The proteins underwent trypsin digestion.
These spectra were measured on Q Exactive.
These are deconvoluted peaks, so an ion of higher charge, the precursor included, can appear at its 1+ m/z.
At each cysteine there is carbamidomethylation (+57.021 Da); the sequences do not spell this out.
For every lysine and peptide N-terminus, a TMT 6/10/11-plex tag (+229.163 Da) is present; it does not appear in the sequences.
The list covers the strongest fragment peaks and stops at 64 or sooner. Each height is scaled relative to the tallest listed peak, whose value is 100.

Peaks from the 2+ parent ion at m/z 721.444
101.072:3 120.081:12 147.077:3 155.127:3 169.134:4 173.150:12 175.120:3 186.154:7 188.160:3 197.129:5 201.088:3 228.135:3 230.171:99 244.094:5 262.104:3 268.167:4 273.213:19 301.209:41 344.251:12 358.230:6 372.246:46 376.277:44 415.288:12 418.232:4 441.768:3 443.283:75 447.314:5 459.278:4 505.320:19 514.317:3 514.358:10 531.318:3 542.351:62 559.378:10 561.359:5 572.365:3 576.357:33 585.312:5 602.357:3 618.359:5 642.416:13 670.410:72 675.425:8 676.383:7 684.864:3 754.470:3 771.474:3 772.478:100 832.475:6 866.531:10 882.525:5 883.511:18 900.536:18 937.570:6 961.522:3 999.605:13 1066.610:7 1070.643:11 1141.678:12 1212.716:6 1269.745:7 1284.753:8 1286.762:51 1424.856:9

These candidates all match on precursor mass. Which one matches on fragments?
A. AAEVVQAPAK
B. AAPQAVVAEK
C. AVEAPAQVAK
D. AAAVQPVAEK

Candidate D: AAAVQPVAEK.

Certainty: 0.99
Ion assignments:
imm. Q: 101.072
PV-CO internal: 169.134
PV internal: 197.129
AE internal: 201.088
VQ internal: 228.135
intact tag: 230.171
PVA internal: 268.167
a1: 273.213
b1: 301.209
a2: 344.251
b2: 372.246
y1: 376.277
a3: 415.288
y6-H2O²⁺: 441.768
b3: 443.283
y2: 505.320
a4: 514.358
b4: 542.351
y3: 576.357
a5: 642.416
b5: 670.410
y4: 675.425
y5-H2O: 754.470
y5: 772.478
b7: 866.531
y6-H2O: 882.525
y6-NH3: 883.511
y6: 900.536
b8: 937.570
y7: 999.605
b9: 1066.610
y8: 1070.643
y9: 1141.678